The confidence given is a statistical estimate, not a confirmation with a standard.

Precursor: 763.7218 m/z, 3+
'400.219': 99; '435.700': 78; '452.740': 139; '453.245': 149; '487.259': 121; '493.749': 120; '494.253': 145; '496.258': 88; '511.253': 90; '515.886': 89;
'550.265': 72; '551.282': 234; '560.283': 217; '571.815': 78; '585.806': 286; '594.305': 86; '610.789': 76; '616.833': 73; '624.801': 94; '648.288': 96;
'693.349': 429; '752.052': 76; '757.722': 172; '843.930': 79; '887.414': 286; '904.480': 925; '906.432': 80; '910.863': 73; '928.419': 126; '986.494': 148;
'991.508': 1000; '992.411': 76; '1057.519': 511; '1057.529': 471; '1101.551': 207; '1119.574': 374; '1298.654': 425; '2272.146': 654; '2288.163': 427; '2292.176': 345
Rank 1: KSLNEGEEVALQSPEAIEAFK, good, 90%
Mods: none
Calculated mass: 2288.1536 Da
Error: -4.4 ppm
Cleavages seen: 7 of 20
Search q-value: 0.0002
Order not fixed by the main ion series: K1-E8, P14-I17, E18-K21
Matched peaks:
'400.219': 99 [internal ALQS]; '435.700': 78 [b8-NH3++]; '452.740': 139 [y8++]; '453.245': 149 [y8++ iso1]; '487.259': 121 [y9-H2O++]; '493.749': 120 [b9++]; '494.253': 145 [y4]; '496.258': 88 [y9++]; '511.253': 90 [unassigned]; '515.886': 89 [unassigned];
'550.265': 72 [unassigned]; '551.282': 234 [y10-H2O++]; '560.283': 217 [y10++]; '571.815': 78 [unassigned]; '585.806': 286 [b11++]; '594.305': 86 [unassigned]; '610.789': 76 [unassigned]; '616.833': 73 [y11++]; '624.801': 94 [unassigned]; '648.288': 96 [unassigned];
'693.349': 429 [b13++]; '752.052': 76 [unassigned]; '757.722': 172 [precursor-H2O+++]; '843.930': 79 [unassigned]; '887.414': 286 [b8]; '904.480': 925 [y8]; '906.432': 80 [unassigned]; '910.863': 73 [unassigned]; '928.419': 126 [unassigned]; '986.494': 148 [b9];
'991.508': 1000 [y9]; '992.411': 76 [unassigned]; '1057.519': 511 [b10]; '1057.529': 471 [unassigned]; '1101.551': 207 [y10-H2O]; '1119.574': 374 [y10]; '1298.654': 425 [b12]; '2272.146': 654 [unassigned]; '2288.163': 427 [unassigned]; '2292.176': 345 [unassigned]

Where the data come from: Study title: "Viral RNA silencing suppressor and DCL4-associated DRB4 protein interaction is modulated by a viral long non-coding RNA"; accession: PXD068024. Sample origin: Nicotiana benthamiana. Sample details: material: leaf; treatment: TurboID-EYFP-p14 (bait); extract: streptavidin enrichment of biotinylated proteins; dose: 200 µM biotin; time: 40 h post-infiltration plus 6 h biotin; method: timsTOF Pro 2, DDA. Enzyme used for proteolysis: trypsin.